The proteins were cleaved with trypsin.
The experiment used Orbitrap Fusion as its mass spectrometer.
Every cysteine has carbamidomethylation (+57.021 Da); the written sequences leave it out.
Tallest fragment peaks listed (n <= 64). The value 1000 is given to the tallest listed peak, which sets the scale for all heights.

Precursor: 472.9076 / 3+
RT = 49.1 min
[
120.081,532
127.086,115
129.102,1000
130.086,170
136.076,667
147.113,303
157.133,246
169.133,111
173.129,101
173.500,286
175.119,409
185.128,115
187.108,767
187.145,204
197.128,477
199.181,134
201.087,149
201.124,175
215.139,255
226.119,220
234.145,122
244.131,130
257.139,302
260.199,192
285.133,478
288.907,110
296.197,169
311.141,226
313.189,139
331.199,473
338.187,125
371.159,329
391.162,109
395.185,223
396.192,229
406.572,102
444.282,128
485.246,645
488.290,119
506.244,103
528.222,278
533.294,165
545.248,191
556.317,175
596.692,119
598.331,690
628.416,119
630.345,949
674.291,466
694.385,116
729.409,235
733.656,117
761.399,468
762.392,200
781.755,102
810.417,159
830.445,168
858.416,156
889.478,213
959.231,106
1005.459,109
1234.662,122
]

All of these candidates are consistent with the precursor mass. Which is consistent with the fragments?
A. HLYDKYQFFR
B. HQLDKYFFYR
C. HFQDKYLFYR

The answer is C, HFQDKYLFYR. Matched fragment ions of the b and y series: 1 for A, 3 for B and 8 for C.

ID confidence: very strong
Peaks accounted for: Imm-F (120.081), Imm-Y (136.076), y1 (175.119), a2 (257.139), b2 (285.133), y2 (338.187), int. FQD (391.162), b3-18 (395.185), y3 (485.246), b4 (528.222), y4 (598.331), y5 (761.399), y6 (889.478)
Further peaks fit a co-eluting peptide: RVCEEIAIIPSK, charge 3, m/z 472.26; its peaks: y1 (147.113), y2 (234.145), y3 (331.199), y4 (444.282), b4 (545.248), b5 (674.291), b7 (858.416)